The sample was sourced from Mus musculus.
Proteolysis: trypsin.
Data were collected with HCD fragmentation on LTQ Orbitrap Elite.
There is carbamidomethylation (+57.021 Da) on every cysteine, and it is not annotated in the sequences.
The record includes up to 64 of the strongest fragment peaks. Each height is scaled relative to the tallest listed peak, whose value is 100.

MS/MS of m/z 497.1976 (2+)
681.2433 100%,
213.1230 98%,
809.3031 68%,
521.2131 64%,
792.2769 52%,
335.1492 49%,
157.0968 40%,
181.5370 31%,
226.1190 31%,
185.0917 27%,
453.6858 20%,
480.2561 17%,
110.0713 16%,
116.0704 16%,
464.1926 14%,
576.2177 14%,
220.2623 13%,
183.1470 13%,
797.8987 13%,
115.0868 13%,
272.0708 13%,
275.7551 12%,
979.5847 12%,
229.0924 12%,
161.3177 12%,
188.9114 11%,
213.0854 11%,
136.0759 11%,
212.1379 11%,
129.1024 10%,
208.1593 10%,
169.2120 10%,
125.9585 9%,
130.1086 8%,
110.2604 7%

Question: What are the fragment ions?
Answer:
335.1492,y2 +CR
464.1926,y3 +E
521.2131,y4 +G
681.2433,y5 +C
809.3031,y6 +Q
453.6858,y7++ +P
185.0917,b2 +SP
792.2769,y6-NH3
157.0968,a2
226.1190,internal PQ

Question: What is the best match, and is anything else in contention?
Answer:
1. SPQCGECR - high

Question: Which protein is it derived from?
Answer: Alcohol dehydrogenase 1 (Adh1, P00329), residues 95 to 102.

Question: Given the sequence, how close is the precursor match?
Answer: Error +0.2 ppm vs. calculated m/z 497.1975.

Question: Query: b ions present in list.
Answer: b2.

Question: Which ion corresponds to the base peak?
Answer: At m/z 681.2433 the ion is y5, which denotes the last 5 residues (CGECR), charge 1+.